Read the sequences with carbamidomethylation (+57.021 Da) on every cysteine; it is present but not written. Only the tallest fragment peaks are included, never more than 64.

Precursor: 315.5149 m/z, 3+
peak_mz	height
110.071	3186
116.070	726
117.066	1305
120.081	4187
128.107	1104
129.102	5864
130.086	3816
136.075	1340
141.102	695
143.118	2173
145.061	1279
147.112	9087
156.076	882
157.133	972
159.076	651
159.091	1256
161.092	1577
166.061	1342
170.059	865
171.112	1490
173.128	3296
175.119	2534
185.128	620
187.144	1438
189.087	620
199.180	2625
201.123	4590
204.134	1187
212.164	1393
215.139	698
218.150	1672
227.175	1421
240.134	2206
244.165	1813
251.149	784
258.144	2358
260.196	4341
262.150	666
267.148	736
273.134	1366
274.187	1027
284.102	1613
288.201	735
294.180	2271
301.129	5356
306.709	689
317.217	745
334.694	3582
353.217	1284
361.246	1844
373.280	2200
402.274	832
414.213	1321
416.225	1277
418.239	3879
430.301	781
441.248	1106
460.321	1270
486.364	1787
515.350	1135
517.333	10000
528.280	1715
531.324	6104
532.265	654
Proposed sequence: IYHLGVSR - 0.99
Calculated monoisotopic mass: 943.5240 Da | Cleavages seen: 6 of 7 | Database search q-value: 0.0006 | Neutral mass: 943.523 Da | Residues the ladder does not order: G5-V6
Peak labels: 531.324 -> y5, 418.239 -> y4, 334.694 -> y6^2, 110.071 -> Imm-H, 175.119 -> y1, 136.075 -> Imm-Y, 414.213 -> b3, 416.225 -> y7^2, 262.150 -> y2

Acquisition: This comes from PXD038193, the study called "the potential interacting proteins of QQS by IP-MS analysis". The sample was prepared from Arabidopsis thaliana. Experimental condition: material: anthers; time: flower stage 12-15; genotype: QQS overexpression (35S:QQS-GFP); extract: anti-GFP immunoprecipitation. Protein digestion was performed with trypsin. For these measurements the instrument was LTQ and fragmentation was done by HCD.